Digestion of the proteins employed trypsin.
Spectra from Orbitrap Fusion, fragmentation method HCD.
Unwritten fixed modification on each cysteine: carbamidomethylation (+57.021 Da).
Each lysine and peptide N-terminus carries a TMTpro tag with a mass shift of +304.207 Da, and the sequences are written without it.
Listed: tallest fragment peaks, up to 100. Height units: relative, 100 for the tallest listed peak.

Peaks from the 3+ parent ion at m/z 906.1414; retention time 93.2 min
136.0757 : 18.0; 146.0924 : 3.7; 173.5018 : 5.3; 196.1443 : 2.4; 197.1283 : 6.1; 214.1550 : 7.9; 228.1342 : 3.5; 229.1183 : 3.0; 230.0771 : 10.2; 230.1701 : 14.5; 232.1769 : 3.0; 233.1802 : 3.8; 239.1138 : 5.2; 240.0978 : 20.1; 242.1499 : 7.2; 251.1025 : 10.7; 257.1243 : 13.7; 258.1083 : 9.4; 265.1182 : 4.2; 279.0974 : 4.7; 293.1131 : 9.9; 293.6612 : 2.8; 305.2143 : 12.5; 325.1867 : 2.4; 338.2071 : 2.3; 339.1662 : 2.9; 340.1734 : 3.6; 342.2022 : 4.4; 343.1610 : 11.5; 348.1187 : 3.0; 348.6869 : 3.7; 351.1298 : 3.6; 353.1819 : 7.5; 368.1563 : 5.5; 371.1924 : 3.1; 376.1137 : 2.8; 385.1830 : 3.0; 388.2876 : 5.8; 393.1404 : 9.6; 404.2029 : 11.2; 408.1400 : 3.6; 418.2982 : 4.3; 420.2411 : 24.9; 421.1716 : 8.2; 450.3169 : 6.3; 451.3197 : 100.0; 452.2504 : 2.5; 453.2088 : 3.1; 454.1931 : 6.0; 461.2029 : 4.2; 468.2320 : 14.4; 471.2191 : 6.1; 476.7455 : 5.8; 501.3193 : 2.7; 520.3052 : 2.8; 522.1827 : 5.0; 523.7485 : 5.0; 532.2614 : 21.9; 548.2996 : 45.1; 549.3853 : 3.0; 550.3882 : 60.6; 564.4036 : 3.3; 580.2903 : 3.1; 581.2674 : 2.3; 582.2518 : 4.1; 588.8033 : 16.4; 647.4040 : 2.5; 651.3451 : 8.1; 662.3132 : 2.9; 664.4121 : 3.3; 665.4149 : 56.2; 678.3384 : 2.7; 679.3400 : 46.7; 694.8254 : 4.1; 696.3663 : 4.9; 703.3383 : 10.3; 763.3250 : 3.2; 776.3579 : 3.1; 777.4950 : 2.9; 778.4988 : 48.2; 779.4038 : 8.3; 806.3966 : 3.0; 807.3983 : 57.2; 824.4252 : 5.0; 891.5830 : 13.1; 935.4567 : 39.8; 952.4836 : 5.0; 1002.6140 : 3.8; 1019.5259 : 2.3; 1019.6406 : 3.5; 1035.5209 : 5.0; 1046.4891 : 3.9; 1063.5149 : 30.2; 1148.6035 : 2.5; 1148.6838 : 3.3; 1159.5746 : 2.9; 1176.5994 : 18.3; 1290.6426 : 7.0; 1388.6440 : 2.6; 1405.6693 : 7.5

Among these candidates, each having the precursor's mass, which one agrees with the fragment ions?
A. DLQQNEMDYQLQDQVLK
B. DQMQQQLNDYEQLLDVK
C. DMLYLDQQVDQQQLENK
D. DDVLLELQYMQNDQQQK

B, sequence DQMQQQLNDYEQLLDVK. The number of matched b and y ions is 3 for A, 16 for B, 2 for C and 2 for D.

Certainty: 99%
Identified fragments: 136.0757 -> immonium Y; 214.1550 -> internal QL-CO; 228.1342 -> internal LN; 229.1183 -> internal LD; 230.0771 -> internal ND; 240.0978 -> internal EQ-H2O; 242.1499 -> internal QL; 251.1025 -> internal DY-CO; 257.1243 -> internal QQ; 258.1083 -> internal EQ; 265.1182 -> internal YE-CO; 279.0974 -> internal DY; 293.1131 -> internal YE; 305.2143 -> whole tag; 342.2022 -> internal LLD; 343.1610 -> internal LND; 353.1819 -> internal EQL-H2O; 371.1924 -> internal EQL; 385.1830 -> internal QQQ; 393.1404 -> internal NDY; 408.1400 -> internal DYE; 420.2411 -> b1+; 421.1716 -> internal YEQ; 451.3197 -> y1+; 471.2191 -> internal QLND; 501.3193 -> y6-H2O++; 520.3052 -> a2+; 522.1827 -> internal NDYE; 548.2996 -> b2+; 550.3882 -> y2+; 647.4040 -> y3-H2O+; 651.3451 -> a3+; 662.3132 -> b3-NH3+; 665.4149 -> y3+; 679.3400 -> b3+; 778.4988 -> y4+; 779.4038 -> a4+; 807.3983 -> b4+; 891.5830 -> y5+; 935.4567 -> b5+; 1002.6140 -> y6-NH3+; 1019.6406 -> y6+; 1035.5209 -> a6+; 1046.4891 -> b6-NH3+; 1063.5149 -> b6+; 1148.6035 -> a7+; 1148.6838 -> y7+; 1159.5746 -> b7-NH3+; 1176.5994 -> b7+; 1290.6426 -> b8+; 1388.6440 -> b9-NH3+; 1405.6693 -> b9+